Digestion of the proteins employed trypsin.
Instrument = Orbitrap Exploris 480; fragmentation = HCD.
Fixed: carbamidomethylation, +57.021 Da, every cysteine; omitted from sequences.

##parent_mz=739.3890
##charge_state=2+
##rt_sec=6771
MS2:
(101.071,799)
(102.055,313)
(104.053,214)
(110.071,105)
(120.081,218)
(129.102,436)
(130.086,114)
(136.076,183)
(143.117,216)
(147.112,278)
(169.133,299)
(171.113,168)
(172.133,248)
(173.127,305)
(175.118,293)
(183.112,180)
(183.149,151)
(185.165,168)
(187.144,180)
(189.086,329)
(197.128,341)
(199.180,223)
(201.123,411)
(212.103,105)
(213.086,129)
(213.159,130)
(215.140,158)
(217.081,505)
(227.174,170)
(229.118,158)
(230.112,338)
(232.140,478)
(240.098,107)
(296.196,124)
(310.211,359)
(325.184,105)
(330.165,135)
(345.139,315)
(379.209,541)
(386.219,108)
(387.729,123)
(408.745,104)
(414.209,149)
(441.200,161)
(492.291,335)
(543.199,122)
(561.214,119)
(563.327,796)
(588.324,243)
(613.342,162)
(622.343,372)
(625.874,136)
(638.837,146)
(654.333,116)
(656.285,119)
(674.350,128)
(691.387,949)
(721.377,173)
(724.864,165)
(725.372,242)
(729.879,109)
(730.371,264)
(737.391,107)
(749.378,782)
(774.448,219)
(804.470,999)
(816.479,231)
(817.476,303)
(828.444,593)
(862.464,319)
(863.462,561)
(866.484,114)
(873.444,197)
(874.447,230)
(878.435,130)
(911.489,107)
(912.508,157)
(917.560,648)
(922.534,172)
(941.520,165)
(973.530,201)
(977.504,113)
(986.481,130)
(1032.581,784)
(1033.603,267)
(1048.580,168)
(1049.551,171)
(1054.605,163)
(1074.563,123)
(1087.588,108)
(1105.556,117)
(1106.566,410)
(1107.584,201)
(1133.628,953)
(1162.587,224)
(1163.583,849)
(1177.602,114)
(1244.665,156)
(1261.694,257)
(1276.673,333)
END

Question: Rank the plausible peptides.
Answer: SEQTDLLQALFGR, confident, 99%

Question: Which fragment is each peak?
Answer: Imm-Q at 101.071, Imm-E at 102.055, Imm-F at 120.081, y1+ at 175.118, a2+ at 189.086, b2+ at 217.081, y2+ at 232.140, int TDL at 330.165, b3+ at 345.139, y3+ at 379.209, y4+ at 492.291, b5-H2O+ at 543.199, b5+ at 561.214, y5+ at 563.327, y11-H2O++ at 622.343, b6-H2O+ at 656.285, y6+ at 691.387, precursor-H2O++ at 730.371, y7+ at 804.470, y8+ at 917.560, b9+ at 986.481, y9+ at 1032.581, y10+ at 1133.628, y11-NH3+ at 1244.665, y11+ at 1261.694

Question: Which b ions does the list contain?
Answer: b2, b3, b5 and b9.

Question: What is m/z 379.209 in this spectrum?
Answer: m/z 379.209 is identified as y3+, representing the last 3 residues (FGR), charge 1+.

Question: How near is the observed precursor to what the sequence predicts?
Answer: The mass error is +4.2 ppm, as the calculated m/z is 739.3859.

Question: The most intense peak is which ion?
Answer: m/z 804.470 is due to y7+, that is, the last 7 residues (LQALFGR), charge 1+.